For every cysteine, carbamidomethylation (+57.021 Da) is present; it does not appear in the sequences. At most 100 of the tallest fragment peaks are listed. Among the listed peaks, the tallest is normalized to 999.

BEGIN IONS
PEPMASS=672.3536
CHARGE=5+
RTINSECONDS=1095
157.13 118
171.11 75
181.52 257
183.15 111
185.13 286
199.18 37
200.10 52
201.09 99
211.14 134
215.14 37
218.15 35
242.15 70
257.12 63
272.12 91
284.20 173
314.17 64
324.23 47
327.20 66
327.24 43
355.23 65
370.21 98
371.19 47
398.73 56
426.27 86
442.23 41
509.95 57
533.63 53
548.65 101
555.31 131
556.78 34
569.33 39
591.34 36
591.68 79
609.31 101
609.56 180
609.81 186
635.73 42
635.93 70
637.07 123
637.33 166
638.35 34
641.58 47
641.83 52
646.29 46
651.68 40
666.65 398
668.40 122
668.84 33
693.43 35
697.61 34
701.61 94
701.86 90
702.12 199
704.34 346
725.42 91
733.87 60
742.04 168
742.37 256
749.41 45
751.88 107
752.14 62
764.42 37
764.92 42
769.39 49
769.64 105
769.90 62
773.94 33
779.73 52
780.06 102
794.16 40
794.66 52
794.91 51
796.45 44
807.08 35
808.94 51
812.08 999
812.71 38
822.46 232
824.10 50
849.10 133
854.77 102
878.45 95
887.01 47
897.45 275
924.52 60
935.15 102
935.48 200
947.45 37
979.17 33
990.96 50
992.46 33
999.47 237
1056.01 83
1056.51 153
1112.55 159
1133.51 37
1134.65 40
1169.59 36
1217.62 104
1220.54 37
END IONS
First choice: LAVAAELGAQPLLLGSTRPAHASGEADEEREAK (confidence 99%)
Modifications: none; Molecular formula: C143H237N43O50; Precursor error: -0.2 ppm; Explained intensity: 62%; Taxon: Chlamydomonas reinhardtii; Neutral mass: 3356.732 Da
Assignments: 812.08 y23+++, 666.65 y19+++, 704.34 y20+++, 185.13 b2, 897.45 y26+++, 742.37 y21+++ iso1, 999.47 y19++, 935.48 y27+++ iso1, 284.20 b3, 742.04 y21+++, 1112.55 y21++, 1056.51 y20++ iso1, 211.14 int PL, 555.31 b6, 668.40 b7, 157.13 a2, 183.15 int PL-CO, 1217.62 y23++, 854.77 y24+++, 780.06 y22+++ iso1, 935.15 y27+++, 201.09 int AE, 370.21 int LGAQ, 878.45 y25+++, 272.12 int AAE, 725.42 b8, 426.27 b5, 1056.01 y20++, 171.11 int AV, 242.15 int AVA, 355.23 b4, 314.17 int AEL, 257.12 int GAQ, 924.52 b10, 779.73 y22+++, 200.10 int AQ, 990.96 y19-NH3++, 324.23 int PLL, 371.19 int VAAE, 646.29 y12++, 796.45 b9, 327.24 a4, 1134.65 b12, 1220.54 y11, 1133.51 y10, 947.45 y8, 218.15 y2

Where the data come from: Derived from Chlamydomonas reinhardtii. Conditions of this sample: strain: CC-4422 (dhc1b-3, mt+); genotype: dhc1b-3 temperature-sensitive dynein-2 heavy chain mutant; material: cilia; treatment: 34 °C for 10 hours, in situ DSSO cross-linking; medium: Tris-acetate-phosphate (TAP); extract: DSSO cross-linked peptides, size exclusion chromatography fraction; fraction: SEC B2. Digestion was done with trypsin. Source instrument: Orbitrap Eclipse.